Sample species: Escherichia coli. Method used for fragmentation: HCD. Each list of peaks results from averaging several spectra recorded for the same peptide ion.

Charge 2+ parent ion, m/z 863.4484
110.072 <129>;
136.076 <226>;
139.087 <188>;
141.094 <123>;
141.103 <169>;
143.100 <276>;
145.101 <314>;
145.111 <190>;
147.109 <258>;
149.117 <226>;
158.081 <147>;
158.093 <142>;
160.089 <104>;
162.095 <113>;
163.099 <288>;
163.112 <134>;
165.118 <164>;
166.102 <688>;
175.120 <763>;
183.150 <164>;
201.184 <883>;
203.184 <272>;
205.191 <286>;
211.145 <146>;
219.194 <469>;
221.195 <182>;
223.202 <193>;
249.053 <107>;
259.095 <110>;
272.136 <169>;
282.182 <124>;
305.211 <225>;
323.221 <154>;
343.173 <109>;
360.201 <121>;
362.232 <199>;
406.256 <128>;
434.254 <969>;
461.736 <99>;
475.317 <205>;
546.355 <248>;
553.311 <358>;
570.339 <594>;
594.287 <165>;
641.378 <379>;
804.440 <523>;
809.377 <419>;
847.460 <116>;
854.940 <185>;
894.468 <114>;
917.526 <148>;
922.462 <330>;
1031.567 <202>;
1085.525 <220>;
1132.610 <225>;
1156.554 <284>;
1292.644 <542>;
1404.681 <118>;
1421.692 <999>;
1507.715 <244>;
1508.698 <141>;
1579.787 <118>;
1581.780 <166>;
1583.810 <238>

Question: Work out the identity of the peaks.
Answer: {"y1": 175.120, "y3": 360.201, "y5": 570.339, "y6": 641.378, "y7": 804.440, "y8": 917.526, "y9": 1031.567, "y10": 1132.610, "y11": 1292.644, "b1": 434.254, "b2": 594.287, "b4": 809.377, "b5": 922.462, "b6": 1085.525, "b7": 1156.554, "y1-17": 158.093, "y2-17": 272.136, "y3-17": 343.173, "y5-17": 553.311, "a1": 406.256, "a5": 894.468, "parent-17^2": 854.940, "internal PL-28": 183.150, "internal PL": 211.145, "internal APL": 282.182, "Y immonium": 136.076, "whole tag": 305.211}

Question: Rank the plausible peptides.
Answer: [iTRAQ8plex]-EC[Carbamidomethyl]TNIYAPLANR [99%]

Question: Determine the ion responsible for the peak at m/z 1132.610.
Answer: Ion y10 is the peak at m/z 1132.610: the last 10 residues (TNIYAPLANR), charge 1+.

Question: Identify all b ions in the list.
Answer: b1, b2, b4, b5, b6 and b7.

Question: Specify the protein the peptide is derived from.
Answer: GTP pyrophosphokinase (relA, P0AG20), residues 177 to 188.